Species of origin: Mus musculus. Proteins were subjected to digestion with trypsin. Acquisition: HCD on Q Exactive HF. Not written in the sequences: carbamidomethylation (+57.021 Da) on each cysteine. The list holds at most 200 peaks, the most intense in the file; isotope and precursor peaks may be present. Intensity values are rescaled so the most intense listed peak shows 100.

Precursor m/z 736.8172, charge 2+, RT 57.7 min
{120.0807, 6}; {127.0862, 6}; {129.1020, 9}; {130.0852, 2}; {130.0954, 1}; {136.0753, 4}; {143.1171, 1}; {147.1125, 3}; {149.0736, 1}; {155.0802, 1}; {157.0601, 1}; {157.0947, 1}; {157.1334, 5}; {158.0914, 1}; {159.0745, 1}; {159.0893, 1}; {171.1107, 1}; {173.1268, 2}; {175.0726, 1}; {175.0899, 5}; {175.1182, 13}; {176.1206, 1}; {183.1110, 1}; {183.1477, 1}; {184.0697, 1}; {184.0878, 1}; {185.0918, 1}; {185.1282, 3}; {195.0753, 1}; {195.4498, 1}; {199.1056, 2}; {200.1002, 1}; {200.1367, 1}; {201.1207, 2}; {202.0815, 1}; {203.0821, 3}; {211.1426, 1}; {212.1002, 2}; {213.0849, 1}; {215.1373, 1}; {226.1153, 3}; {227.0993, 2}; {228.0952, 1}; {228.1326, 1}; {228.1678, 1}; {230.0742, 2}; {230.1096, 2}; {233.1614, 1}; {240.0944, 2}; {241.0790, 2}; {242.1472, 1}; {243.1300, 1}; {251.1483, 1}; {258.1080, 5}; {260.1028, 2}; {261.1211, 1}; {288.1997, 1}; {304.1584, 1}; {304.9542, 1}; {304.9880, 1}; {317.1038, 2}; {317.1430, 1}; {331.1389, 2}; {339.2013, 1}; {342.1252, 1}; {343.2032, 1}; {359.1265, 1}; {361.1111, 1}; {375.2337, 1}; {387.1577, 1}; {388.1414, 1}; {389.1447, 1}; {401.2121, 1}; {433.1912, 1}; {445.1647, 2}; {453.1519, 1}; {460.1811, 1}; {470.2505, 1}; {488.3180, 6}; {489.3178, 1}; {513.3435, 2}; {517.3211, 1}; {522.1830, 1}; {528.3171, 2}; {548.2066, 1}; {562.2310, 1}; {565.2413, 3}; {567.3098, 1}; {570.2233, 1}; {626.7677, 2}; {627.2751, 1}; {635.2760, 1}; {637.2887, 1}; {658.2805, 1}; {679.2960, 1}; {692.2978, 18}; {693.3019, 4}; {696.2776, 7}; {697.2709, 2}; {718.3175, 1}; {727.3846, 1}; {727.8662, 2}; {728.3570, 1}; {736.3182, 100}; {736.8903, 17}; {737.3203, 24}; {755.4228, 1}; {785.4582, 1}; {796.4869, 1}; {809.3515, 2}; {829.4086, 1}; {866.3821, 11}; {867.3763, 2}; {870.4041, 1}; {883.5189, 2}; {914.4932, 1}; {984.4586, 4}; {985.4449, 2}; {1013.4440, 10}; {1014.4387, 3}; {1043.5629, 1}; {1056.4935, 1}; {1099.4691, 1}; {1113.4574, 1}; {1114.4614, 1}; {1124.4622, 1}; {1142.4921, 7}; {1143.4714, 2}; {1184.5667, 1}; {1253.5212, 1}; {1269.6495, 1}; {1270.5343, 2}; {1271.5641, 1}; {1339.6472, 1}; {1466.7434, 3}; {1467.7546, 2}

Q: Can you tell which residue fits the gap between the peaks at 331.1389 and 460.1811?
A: The residue mass of glutamate (E) is 129.0426, which matches the gap of 129.0422.

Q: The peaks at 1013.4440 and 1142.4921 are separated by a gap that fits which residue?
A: The interval measures 129.0481 and matches glutamate (E), residue mass 129.0426.

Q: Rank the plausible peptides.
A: AMQEFGIMCTER
ID confidence: 0.99

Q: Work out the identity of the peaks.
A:
imm(F) 120.0807
GI-CO internal 143.1171
y1-NH3 158.0914
GI internal 171.1107
a2 175.0899
y1 175.1182
y1 isotope 176.1206
b2 203.0821
QE-CO internal 230.1096
QE-H2O internal 240.0944
QE internal 258.1080
MQ internal 260.1028
y2 304.1584
b3 331.1389
MQE internal 389.1447
b4 460.1811
y4-NH3 548.2066
y4 565.2413
y10-H2O++ 626.7677
y10-H2O++ isotope 627.2751
y11-H2O++ 692.2978
y5 696.2776
y6 809.3515
y7 866.3821
y8 1013.4440
y8 isotope 1014.4387
y9-H2O 1124.4622
y9 1142.4921
y10-NH3 1253.5212
y10 1270.5343

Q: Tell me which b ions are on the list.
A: b2, b3 and b4.

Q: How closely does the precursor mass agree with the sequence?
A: The mass error is -4.0 ppm, as the calculated m/z is 736.8202.

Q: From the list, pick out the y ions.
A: y1, y2, y4, y5, y6, y7, y8, y9 and y10.

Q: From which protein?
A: E3 ubiquitin-protein ligase listerin (Ltn1, Q6A009), residues 83 to 94.